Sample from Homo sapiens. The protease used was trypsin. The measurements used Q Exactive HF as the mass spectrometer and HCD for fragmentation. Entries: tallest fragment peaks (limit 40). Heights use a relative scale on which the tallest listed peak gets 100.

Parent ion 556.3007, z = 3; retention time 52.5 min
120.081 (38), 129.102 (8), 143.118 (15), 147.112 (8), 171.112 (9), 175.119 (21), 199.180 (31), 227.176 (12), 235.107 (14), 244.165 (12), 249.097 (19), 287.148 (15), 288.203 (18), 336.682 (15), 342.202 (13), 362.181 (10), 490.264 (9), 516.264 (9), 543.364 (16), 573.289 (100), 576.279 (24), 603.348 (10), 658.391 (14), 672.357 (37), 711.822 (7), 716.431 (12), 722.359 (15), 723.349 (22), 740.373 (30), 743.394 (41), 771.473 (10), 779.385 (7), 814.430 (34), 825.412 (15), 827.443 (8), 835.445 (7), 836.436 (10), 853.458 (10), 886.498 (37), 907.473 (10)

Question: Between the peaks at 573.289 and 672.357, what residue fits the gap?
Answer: With a residue mass of 99.068, valine (V) matches the gap of 99.068.

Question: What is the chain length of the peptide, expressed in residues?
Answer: A total of 15 residues.

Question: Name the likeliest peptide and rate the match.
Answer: QHLVDFLAAVGGHFR
Conf.: confident, 99%
Alternatives: n/a

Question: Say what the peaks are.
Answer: 573.289 y5, 743.394 y7, 120.081 F immonium, 672.357 y6, 814.430 y8, 740.373 b6, 576.279 b5-NH3, 723.349 b6-NH3, 175.119 y1, 249.097 b2-NH3, 287.148 y5²⁺, 143.118 int(AV-CO), 722.359 b6-H2O, 336.682 y6²⁺, 836.436 b7-NH3, 362.181 b3-NH3, 853.458 b7, 907.473 b8-NH3, 516.264 y4, 171.112 int(AV), 835.445 b7-H2O

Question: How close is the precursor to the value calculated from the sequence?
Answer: That is an error of +3.8 ppm, since the calculated m/z is 556.2986.

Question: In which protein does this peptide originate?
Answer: Tyrosine--tRNA ligase, mitochondrial (YARS2, Q9Y2Z4), residues 180 to 194.

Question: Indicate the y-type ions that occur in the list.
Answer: y1, y4, y5, y6, y7 and y8.